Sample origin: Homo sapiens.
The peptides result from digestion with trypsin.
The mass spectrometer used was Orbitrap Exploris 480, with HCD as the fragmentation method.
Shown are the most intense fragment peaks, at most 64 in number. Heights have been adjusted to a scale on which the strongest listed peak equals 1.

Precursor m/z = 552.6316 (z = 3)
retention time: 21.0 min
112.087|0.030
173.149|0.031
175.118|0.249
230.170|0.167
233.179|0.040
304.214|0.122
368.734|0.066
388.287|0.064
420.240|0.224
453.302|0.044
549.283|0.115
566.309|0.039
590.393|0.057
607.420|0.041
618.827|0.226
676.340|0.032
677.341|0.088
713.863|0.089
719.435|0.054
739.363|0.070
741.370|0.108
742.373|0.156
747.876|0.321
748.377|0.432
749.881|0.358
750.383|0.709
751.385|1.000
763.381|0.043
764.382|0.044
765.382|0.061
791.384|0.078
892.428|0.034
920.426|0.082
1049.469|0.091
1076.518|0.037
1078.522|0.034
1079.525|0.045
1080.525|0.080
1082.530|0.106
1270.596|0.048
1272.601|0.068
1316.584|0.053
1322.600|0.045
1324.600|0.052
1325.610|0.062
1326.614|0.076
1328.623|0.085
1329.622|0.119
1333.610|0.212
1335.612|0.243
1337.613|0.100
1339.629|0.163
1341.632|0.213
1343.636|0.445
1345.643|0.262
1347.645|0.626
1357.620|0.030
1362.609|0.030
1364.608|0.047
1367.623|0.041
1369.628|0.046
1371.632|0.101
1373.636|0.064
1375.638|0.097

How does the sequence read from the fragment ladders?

Precursor at m/z 552.6316 and 3+, hence neutral mass 1654.873 Da.

b series | from N-terminus | start H+ (1.007):
b1 420.240: +419.233 = D with the terminal +304.21
b2 549.283: +129.043 = E
b3 677.341: +128.058 = Q
b4 791.384: +114.043 = N
b5 920.426: +129.042 = E
b6 1049.469: +129.043 = E
From the last b ion to the whole peptide (MH+, less water): 588.40 = possibly K(+304.21) + R (order not shown)

So far the sequence reads [TMTpro]-DEQNEE<gap 588.40>, with masses in place of the unread parts.

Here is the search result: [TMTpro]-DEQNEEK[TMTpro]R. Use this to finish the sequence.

- K[TMTpro]R: calculated 588.403, observed 588.40
The peptide's calculated mass is 1654.877 Da.

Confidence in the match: very high
Identified fragments: 175.118 -> y1 +R; 607.420 -> y2 +K[TMTpro]; 304.214 -> y2++; 368.734 -> y3++ +E; 618.827 -> y7++; 420.240 -> b1 +[TMTpro]-D; 549.283 -> b2 +E; 677.341 -> b3 +Q; 791.384 -> b4 +N; 920.426 -> b5 +E; 1049.469 -> b6 +E; 590.393 -> y2-NH3; 719.435 -> y3-NH3; 892.428 -> a5; 112.087 -> Imm-R-NH3